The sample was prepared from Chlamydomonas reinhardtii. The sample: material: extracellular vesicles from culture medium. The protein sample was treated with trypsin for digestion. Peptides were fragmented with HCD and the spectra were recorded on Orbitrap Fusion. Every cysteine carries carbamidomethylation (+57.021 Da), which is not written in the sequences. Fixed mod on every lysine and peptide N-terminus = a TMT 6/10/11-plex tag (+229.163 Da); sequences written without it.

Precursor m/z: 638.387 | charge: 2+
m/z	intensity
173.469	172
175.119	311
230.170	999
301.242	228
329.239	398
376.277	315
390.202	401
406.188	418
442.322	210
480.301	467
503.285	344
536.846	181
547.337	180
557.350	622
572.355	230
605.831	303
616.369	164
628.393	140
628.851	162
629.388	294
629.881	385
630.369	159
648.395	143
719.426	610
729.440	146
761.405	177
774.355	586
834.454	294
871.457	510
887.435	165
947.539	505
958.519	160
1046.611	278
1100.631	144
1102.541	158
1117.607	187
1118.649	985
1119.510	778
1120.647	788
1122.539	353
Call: VLDATGNK, 99%
PTMs: only the fixed ones
Molecular formula: C50[13C]8H100N12[15N]2O17
Explained intensity: 39%
Cleavages seen: 6 of 7
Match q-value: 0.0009
Taxon: Chlamydomonas reinhardtii
Labelled peaks:
173.469	172	n/a
175.119	311	n/a
230.170	999	tag ion
301.242	228	a1
329.239	398	b1
376.277	315	y1
390.202	401	n/a
406.188	418	n/a
442.322	210	b2
480.301	467	n/a
503.285	344	n/a
536.846	181	n/a
547.337	180	y3
557.350	622	b3
572.355	230	n/a
605.831	303	n/a
616.369	164	n/a
628.393	140	b4
628.851	162	n/a
629.388	294	prec-H2O²⁺
629.881	385	prec-NH3²⁺
630.369	159	n/a
648.395	143	y4
719.426	610	y5
729.440	146	b5
761.405	177	n/a
774.355	586	n/a
834.454	294	y6
871.457	510	n/a
887.435	165	n/a
947.539	505	y7
958.519	160	n/a
1046.611	278	n/a
1100.631	144	n/a
1102.541	158	n/a
1117.607	187	n/a
1118.649	985	n/a
1119.510	778	n/a
1120.647	788	n/a
1122.539	353	n/a